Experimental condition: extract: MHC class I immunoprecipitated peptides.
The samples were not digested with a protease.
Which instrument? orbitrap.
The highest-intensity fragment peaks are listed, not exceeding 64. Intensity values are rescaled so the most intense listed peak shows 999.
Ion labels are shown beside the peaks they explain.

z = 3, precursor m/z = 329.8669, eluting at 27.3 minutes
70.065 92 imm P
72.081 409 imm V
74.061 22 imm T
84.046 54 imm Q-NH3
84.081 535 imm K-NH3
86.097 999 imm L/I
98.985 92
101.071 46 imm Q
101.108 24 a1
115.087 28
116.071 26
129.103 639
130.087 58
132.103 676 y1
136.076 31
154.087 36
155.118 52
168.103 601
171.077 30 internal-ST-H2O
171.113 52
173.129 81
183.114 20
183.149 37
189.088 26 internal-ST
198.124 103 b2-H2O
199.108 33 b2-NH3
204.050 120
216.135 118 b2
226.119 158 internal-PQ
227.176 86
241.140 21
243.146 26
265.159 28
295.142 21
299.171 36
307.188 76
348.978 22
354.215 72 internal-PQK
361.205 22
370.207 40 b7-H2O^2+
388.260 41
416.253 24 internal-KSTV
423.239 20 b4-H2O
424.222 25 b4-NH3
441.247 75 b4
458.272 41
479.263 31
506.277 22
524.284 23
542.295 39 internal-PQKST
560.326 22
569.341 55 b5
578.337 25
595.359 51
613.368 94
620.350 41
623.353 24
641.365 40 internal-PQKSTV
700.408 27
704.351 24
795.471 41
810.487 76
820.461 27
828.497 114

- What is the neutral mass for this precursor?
  The calculation (m/z − 1.00728) × 3 returns 986.579 Da.

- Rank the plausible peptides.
  KSPQKSTVL, probability 95%

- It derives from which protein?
  ATP-dependent RNA helicase DDX18 (DDX18, Q9NVP1), residues 85 to 93.

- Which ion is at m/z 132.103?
  The peak at m/z 132.103 is y1: the last residue (L), charge 1+.

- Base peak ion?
  The ion imm L/I accounts for m/z 86.097: the immonium ion of leucine or isoleucine.

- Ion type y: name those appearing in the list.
  y1.